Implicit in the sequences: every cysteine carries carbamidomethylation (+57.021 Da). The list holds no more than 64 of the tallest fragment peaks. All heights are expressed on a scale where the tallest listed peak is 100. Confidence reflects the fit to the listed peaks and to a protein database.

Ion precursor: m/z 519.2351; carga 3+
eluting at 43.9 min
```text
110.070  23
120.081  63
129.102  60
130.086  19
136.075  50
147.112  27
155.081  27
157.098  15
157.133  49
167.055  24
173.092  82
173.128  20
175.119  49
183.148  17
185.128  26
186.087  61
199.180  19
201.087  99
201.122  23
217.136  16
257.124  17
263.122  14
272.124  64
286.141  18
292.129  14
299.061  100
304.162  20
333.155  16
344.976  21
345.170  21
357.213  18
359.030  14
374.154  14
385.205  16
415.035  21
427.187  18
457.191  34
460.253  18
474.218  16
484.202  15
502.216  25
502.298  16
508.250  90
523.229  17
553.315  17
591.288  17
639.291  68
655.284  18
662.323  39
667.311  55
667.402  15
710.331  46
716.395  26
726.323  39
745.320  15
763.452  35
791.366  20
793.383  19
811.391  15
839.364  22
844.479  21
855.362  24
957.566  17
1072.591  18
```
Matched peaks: y1 at 175.119 | y2 at 304.162 | y4 at 508.250 | y5 at 639.291 | y6 at 710.331 | y7 at 839.364 | b2 at 201.087 | b3 at 272.124 | b4 at 385.205 | a2 at 173.092 | a4 at 357.213 | immonium F at 120.081
Candidate: AEAIANM(ox)EAMGFER [65%]; alternatively AEAIANMEAM(ox)GFER [30%]
The fragments leave the site open.
Protein match: UV excision repair protein RAD23 (SMACR_02013, A0A8S8ZUM0) | Location: 152-165

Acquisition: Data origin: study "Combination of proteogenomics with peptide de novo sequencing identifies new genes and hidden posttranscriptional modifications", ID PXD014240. The sample material stems from Sordaria macrospora. Conditions of this sample: strain: R19027 (wild type); genotype: wild type; genome: PRJNA391581; material: mycelium; time: 7 days; medium: BMM liquid medium; method: trypsin digestion, pH 8. The sample was digested using trypsin.